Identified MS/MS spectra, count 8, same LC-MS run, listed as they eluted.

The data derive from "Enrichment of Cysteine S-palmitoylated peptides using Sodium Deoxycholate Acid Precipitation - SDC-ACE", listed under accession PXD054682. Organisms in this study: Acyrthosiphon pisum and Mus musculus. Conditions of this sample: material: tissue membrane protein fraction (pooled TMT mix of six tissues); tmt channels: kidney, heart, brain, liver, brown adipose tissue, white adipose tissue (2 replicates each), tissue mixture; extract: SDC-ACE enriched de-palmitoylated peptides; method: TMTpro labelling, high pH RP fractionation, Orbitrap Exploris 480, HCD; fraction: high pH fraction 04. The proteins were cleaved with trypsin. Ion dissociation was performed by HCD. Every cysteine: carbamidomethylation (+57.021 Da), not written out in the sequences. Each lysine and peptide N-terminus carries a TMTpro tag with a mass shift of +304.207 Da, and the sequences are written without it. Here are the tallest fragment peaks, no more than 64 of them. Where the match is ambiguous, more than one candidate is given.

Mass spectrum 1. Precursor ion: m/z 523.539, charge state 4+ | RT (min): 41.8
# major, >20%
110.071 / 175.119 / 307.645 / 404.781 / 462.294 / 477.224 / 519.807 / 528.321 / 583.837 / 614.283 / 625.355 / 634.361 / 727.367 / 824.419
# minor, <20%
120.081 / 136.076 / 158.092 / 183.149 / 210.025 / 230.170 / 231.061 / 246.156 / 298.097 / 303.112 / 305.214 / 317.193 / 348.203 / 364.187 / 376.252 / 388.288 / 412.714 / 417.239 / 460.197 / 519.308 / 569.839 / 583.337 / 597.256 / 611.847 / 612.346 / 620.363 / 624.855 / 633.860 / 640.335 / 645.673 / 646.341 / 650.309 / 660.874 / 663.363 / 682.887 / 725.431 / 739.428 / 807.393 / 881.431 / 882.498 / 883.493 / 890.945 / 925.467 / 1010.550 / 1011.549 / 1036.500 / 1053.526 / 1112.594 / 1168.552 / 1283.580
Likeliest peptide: AKDDQTPLHCAAR [0.99]
Monoisotopic mass: 2090.1188 Da | From protein: Ankyrin-1 (Ank1, Q02357)
Peak assignments:
y7	824.42
y5	614.28
b4^2	519.81
imm. H	110.07
y4	477.22
b5^2	583.84
b6^2	634.36
y5^2	307.65
y6	727.37
b3^2	462.29
y1	175.12
b2^2	404.78
b6-H2O^2	625.36
y7^2	412.71
y3	317.19
y8	925.47
cleaved tag	305.21
b8^2	739.43
y5-NH3	597.26
b1	376.25
y7-NH3	807.39
HC internal	298.10
y9	1053.53
y1-NH3	158.09
PLH internal	348.20
y4-NH3	460.20
KDD internal	663.36
y2	246.16
CAA internal	303.11
y11	1283.58
y6^2	364.19
b7^2	682.89
y10	1168.55
DD internal	231.06
y9-NH3	1036.50
PLHCAA internal	650.31

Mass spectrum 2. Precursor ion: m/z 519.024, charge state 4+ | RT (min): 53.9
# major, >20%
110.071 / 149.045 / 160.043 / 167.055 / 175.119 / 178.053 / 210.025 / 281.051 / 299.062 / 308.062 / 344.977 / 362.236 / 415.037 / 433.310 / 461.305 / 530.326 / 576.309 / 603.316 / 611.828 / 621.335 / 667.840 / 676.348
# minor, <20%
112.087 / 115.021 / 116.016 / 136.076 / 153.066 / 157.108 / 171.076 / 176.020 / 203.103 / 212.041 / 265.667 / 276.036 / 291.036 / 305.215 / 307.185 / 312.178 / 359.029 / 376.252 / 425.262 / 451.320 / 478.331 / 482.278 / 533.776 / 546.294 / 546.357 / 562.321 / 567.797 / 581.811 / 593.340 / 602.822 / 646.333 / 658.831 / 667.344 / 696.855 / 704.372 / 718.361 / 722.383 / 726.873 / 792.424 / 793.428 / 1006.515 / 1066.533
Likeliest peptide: GVCTEAGMYALRERR [0.95]
Monoisotopic mass: 2072.0580 Da
Peak assignments:
b2	461.31
b1	362.24
y1	175.12
y10^2	611.83
a2	433.31
y9^2	576.31
b3	621.34
y11-NH3^2	667.84
y11^2	676.35
imm. Y	136.08
y9-NH3^2	567.80
y12^2	726.87
y12-NH3^2	718.36
b4	722.38
y11-H2O^2	667.34
b4-H2O	704.37
cleaved tag	305.22
imm. R-NH3	112.09
a3	593.34
y1-H2O	157.11
y10-H2O^2	602.82
y7^2	482.28
Apparently also in the isolation window: ALGMDTVHIHR, charge 3, m/z 518.62; its peaks: y2 312.18, y3 425.26, b3 546.36, y4 562.32, b5 792.42

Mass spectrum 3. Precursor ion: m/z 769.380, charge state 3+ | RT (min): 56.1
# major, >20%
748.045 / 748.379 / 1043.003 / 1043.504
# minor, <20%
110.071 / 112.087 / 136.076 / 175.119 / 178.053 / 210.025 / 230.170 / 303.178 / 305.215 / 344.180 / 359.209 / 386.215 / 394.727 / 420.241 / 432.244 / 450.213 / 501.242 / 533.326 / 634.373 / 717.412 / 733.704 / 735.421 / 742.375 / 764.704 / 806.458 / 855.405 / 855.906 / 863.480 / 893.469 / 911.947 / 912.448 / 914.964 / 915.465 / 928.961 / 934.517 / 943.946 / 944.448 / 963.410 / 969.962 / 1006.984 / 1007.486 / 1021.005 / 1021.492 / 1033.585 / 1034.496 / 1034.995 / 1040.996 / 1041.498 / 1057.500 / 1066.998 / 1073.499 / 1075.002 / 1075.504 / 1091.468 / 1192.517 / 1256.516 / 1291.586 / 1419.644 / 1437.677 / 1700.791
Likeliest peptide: DLTTAGAVTQCYRDM[+15.9949]GAR [0.99]
Monoisotopic mass: 2305.1116 Da | From protein: Large ribosomal subunit protein eL20 (Rpl18a, P62717)
Peak assignments:
p-CH4SO^3 iso1	748.38
p-CH4SO^3	748.05
y17-CH4SO^2 iso1	912.45
y4-CH4SO	386.22
y17-CH4SO^2	911.95
y1	175.12
b14^2	928.96
b7	934.52
b1	420.24
b6	863.48
y4	450.21
y17^2 iso1	944.45
y3	303.18
b4	735.42
b3	634.37
b17-H2O^2	1057.50
b2	533.33
b5	806.46
y17^2	943.95
b8	1033.59
imm. Y	136.08
y10-NH3	1256.52
y5-CH4SO	501.24
b4-H2O	717.41
cleaved tag	305.22
imm. R-NH3	112.09

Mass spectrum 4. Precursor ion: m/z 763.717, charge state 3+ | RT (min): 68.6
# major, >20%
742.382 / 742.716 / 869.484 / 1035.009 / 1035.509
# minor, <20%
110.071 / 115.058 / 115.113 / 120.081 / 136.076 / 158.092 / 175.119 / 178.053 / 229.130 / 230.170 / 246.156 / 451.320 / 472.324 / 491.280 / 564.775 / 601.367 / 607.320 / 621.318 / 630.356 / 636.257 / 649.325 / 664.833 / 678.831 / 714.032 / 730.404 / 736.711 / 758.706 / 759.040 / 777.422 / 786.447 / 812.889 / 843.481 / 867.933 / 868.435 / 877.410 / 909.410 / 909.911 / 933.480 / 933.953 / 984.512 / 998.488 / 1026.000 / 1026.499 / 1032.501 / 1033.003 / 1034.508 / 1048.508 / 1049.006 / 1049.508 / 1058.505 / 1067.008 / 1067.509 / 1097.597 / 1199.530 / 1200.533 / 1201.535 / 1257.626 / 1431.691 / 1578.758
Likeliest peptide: ADRFSSCIDM[+15.9949]GQELLAR [0.99]
Monoisotopic mass: 2288.1214 Da | From protein: Spectrin beta chain (Sptbn2, Q68FG2)
Peak assignments:
p-CH4SO^3 iso1	742.72
p-CH4SO^3	742.38
y8-CH4SO	869.48
y1	175.12
b9^2	678.83
y7	786.45
b16-NH3^2	1049.51
y9-CH4SO	984.51
y4	472.32
b16-H2O^2	1049.01
imm. F	120.08
y8	933.48
b13^2 iso1	909.91
b2	491.28
b7^2	564.78
y1-NH3	158.09
y2-NH3	229.13
y2	246.16
b13^2	909.41
y9	1048.51
y10-CH4SO	1097.60
b4-NH3	777.42
b3-NH3	630.36
b8^2	621.32
y13-CH4SO	1431.69
y5	601.37
y11-CH4SO	1257.63
y14-CH4SO	1578.76

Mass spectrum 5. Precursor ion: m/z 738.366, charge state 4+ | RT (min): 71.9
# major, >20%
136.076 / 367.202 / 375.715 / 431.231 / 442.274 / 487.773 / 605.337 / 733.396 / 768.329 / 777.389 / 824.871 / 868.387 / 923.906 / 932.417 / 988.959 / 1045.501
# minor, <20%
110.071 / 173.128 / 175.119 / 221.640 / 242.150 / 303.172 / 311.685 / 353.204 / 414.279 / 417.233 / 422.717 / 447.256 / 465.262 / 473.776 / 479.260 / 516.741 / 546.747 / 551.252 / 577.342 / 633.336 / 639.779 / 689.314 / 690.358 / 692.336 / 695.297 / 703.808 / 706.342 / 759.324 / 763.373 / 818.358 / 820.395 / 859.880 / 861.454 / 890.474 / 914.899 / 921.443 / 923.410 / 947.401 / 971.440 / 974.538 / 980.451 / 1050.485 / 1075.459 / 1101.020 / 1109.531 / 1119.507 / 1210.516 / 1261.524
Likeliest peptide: HYQQLLQSLEQGEQEESRCQR [0.99]
Monoisotopic mass: 2949.4324 Da | From protein: Plectin (Plec, Q9QXS1)
Peak assignments:
b4^2	431.23
y14^2	868.39
y15^2	932.42
y16^2	988.96
b3^2	367.20
b1	442.27
y15-NH3^2	923.91
imm. Y	136.08
b5^2	487.77
b2	605.34
b3	733.40
y12^2	768.33
y17^2	1045.50
y13^2	824.87
y11^2	703.81
y15-H2O^2	923.41
b4	861.45
y10^2	639.78
y1	175.12
y18^2	1109.53
a1	414.28
b4-NH3^2	422.72
y10-NH3	1261.52
y18-NH3^2	1101.02
y11-NH3^2	695.30
y8^2	546.75
imm. H	110.07
QL internal	242.15
b5	974.54
y5	706.34
b1^2	221.64
a2	577.34
y5-NH3	689.31
y16-NH3^2	980.45
b5-NH3^2	479.26
y14-NH3^2	859.88
y12-H2O^2	759.32
y7-NH3	947.40
y8-NH3	1075.46
y6-NH3	818.36

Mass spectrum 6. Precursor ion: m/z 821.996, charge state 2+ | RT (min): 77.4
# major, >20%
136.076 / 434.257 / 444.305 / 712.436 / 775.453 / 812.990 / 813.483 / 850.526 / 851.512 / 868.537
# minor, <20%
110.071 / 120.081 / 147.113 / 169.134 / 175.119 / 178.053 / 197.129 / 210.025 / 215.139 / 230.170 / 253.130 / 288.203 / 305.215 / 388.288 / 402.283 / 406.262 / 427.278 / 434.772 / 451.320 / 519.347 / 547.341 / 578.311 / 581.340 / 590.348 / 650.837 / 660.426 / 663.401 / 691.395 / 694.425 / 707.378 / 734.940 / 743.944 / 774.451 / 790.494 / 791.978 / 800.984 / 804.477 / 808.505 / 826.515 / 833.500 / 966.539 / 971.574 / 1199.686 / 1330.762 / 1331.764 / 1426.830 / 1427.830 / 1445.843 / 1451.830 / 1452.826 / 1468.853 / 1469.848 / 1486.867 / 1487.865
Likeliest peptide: EIIDPVLDRIR [0.99]
Monoisotopic mass: 1641.9738 Da | From protein: Tubulin alpha-4A chain (Tuba4a, P68368)
Peak assignments:
b4	775.45
y7	868.54
y7-H2O	850.53
y7-NH3	851.51
p-NH3^2	813.48
p-H2O^2	812.99
y3	444.31
b1	434.26
b2	547.34
y1	175.12
cleaved tag	305.22
b3	660.43
y7^2	434.77
y2	288.20
b8	1199.69
PVLDRI internal	694.43
y3-NH3	427.28
PVLDR internal	581.34
a1	406.26
PV-CO internal	169.13
a2	519.35
b6	971.57
PV internal	197.13
y8-NH3	966.54
b10^2	734.94

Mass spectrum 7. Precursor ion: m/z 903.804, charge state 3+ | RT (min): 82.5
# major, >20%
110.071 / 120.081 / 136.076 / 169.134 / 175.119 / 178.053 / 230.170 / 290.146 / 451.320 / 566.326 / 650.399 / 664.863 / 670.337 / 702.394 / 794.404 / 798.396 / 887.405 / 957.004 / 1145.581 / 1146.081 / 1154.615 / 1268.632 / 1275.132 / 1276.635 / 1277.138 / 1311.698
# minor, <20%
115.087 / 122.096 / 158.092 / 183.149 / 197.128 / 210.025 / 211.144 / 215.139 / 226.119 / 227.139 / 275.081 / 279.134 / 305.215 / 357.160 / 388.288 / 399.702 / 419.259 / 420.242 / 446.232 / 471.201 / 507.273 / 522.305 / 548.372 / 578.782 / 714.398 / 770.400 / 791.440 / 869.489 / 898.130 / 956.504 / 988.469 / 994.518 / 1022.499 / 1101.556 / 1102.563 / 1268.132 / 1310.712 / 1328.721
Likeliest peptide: DSYQPVCNIPIITSLREEDR [0.90]
Monoisotopic mass: 2708.3764 Da | From protein: BTB/POZ domain-containing adapter for CUL3-mediated RhoA degradation protein 2 (Tnfaip1, O70479)
Peak assignments:
b4	798.40
y1	175.12
y19^2 iso1	1146.08
imm. Y	136.08
y11-NH3	1311.70
b19^2 iso1	1268.63
y11^2	664.86
b3	670.34
y16^2 iso1	957.00
y19^2	1145.58
y2	290.15
b1	420.24
y16^2	956.50
b6	994.52
cleaved tag	305.22
b19^2	1268.13
y11	1328.72
b2	507.27
p-NH3^3	898.13
PVCN internal	471.20
y11-H2O	1310.71
y9-NH3 iso1	1102.56
a4	770.40
PVC internal	357.16
y8-NH3	988.47
y9-NH3	1101.56
y1-NH3	158.09

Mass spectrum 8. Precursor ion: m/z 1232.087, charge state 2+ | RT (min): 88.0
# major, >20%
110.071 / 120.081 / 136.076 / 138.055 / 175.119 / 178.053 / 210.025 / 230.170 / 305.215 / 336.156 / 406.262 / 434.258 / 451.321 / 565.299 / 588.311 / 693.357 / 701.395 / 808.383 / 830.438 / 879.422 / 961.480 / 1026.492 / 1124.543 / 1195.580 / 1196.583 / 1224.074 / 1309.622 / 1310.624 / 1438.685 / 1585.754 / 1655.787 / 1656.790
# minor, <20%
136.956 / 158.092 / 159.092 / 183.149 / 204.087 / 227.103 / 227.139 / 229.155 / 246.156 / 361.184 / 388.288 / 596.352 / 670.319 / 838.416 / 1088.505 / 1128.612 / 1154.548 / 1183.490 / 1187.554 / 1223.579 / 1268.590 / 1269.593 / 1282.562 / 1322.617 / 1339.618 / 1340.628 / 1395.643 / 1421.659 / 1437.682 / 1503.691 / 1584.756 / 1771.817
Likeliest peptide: EMQDAFQNAYMELGGLGER [0.99]
Monoisotopic mass: 2462.1531 Da | From protein: Sodium/potassium-transporting ATPase subunit alpha-2 (Atp1a2, Q6PIE5)
Peak assignments:
b4	808.38
b1	434.26
y1	175.12
y7	701.40
p-NH3^2 iso1	1224.07
b5	879.42
imm. F	120.08
imm. Y	136.08
y15	1655.79
y6	588.31
cleaved tag	305.22
b2	565.30
y12 iso1	1310.62
b3	693.36
a1	406.26
b6	1026.49
y10	1124.54
y12	1309.62
y11 iso1	1196.58
y13 iso1	1438.69
y11	1195.58
y9	961.48
y8	830.44
p-NH3^2	1223.58
b8 iso1	1269.59
b7	1154.55
b9 iso1	1340.63
y13	1437.68
b8	1268.59
y1-NH3	158.09
y3	361.18
b9	1339.62
y14	1584.76